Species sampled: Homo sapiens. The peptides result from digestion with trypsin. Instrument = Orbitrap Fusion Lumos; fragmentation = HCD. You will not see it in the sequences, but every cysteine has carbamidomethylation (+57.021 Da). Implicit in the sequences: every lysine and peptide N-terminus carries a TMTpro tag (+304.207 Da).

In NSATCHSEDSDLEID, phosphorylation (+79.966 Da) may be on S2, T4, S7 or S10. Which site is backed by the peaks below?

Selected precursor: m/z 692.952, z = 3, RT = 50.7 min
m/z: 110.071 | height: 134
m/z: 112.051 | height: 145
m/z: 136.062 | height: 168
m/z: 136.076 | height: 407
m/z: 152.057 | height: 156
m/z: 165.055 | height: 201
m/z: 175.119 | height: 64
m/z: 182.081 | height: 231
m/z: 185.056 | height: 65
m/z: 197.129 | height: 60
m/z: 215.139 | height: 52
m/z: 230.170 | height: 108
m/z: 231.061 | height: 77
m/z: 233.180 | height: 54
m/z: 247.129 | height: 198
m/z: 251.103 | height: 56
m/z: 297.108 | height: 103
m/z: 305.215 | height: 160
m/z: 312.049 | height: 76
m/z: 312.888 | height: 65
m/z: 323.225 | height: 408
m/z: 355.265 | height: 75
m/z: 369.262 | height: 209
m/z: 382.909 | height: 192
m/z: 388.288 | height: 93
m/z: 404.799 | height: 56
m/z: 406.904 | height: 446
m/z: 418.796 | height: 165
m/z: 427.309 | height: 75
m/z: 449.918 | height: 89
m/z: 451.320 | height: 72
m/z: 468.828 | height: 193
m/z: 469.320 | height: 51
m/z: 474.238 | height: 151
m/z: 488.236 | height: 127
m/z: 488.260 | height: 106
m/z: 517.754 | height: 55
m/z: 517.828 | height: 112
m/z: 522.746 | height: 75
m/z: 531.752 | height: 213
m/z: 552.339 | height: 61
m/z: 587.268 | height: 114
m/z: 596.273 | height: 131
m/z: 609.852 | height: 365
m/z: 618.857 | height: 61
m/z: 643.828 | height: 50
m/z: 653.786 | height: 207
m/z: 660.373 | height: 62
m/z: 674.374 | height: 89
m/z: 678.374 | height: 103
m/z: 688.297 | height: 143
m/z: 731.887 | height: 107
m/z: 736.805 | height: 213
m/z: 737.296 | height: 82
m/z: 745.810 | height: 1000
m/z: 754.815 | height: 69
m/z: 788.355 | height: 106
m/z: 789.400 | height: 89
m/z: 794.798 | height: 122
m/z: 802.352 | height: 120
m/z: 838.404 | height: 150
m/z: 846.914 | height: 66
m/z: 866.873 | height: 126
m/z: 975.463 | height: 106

It is on S10, making the peptide NSATCHSEDS[Phospho]DLEID. b7^2 at 531.752, b8^2 at 596.273 and b9^2 at 653.786 will fit S10 but will not fit S7. Checked against b7^2 at 531.752, b9^2 at 653.786 and b5 at 838.404: S10 fits, no fit for T4. Modification at S10 explains b7^2 at 531.752, b9^2 at 653.786 and b5 at 838.404; modification at S2 does not.

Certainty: 90%
Could also be: NSATCHS[Phospho]EDSDLEID, probability 5%
Fragment matches for the leading candidate:
247.13 → y2
678.37 → b4
838.40 → b5
975.46 → b6
488.24 → b6^2
531.75 → b7^2
596.27 → b8^2
653.79 → b9^2
794.80 → b11^2
522.75 → b7-18^2
587.27 → b8-18^2
688.30 → b10-98^2
745.81 → b11-98^2
802.35 → b12-98^2
866.87 → b13-98^2
110.07 → imm. H
305.22 → cleaved tag